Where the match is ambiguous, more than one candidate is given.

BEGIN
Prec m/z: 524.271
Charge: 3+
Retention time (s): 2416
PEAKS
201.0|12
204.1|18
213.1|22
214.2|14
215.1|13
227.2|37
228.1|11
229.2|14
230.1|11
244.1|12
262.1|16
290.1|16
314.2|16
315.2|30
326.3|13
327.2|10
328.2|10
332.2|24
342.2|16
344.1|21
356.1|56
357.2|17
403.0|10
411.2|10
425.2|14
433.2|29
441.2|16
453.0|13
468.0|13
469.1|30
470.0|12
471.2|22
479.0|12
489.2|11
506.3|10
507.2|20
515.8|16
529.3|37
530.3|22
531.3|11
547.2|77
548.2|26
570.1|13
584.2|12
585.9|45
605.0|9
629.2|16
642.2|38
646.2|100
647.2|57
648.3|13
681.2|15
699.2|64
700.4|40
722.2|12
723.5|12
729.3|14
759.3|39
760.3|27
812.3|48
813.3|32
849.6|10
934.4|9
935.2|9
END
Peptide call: LDDPEEIIVNTQGK
ID confidence: very high, 99%
PTMs: none | Chemical formula: C67H111N17O26 | From protein: 2,3-dihydroxybenzoate-AMP ligase (dhbE, P40871) | Species: Bacillus subtilis | Measured neutral mass: 1569.791 Da | Residues the ladder does not order: G13-K14
Fragment ions:
201.0  a2
204.1  y2
314.2  y3-H2O
332.2  y3
344.1  b3
433.2  y4
441.2  b4
547.2  y5
548.2  y5 13C
570.1  b5
629.2  y6-NH3
646.2  y6
681.2  b6-H2O
699.2  b6
729.3  y13++
759.3  y7
812.3  b7
813.3  b7 13C

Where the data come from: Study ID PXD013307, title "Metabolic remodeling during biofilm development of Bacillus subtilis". The sample was obtained from Bacillus subtilis subsp. subtilis NCIB 3610 = ATCC 6051 = DSM 10. Conditions of this sample: strain: NCIB 3610; material: pellicle biofilm cells; time: 32 h. Peptides were generated by digestion with trypsin. Ions fragmented via HCD. The fragment scans are low resolution (about ±0.5 m/z).